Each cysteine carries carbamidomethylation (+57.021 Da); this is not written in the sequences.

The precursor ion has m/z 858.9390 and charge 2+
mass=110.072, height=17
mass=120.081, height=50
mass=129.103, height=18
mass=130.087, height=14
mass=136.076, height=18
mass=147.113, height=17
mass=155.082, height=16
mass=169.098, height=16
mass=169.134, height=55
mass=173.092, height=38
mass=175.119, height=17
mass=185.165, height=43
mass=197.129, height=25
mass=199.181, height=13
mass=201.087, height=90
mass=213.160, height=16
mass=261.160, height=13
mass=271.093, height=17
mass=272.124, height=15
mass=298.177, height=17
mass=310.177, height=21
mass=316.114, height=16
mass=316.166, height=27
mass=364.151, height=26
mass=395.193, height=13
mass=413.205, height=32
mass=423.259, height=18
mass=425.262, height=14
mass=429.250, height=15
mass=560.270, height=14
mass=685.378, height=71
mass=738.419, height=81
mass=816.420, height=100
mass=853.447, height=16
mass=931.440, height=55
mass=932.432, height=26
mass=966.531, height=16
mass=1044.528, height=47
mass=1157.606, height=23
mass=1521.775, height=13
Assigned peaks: 175.119 -> y_1 +R, 425.262 -> y_3 +HI, 685.378 -> y_5 +PY, 816.420 -> y_6 +M, 931.440 -> y_7 +D, 1044.528 -> y_8 +L, 1157.606 -> y_9 +L, 197.129 -> b_2 +PV, 298.177 -> b_3 +T, 413.205 -> b_4 +D, 560.270 -> b_5 +F, 395.193 -> b_4-H2O, 169.134 -> a_2, 261.160 -> FL internal, 364.151 -> TDF internal, 110.072 -> immonium H, 120.081 -> immonium F, 136.076 -> immonium Y
Candidate sequences:
* PVTDFLLDMPYHIR	99%
Formula: C80H121N19O21S | Calculated mass: 1715.8705 Da | Precursor mass error: -4.1 ppm | Share of listed intensity explained: 52% | Bonds covered: 10 of 13 | Protein's organism: Homo sapiens | Stretches of unproven order: P1-V2, P10-Y11, H12-I13

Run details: The origin of the sample is Homo sapiens. The fragmentation method was HCD.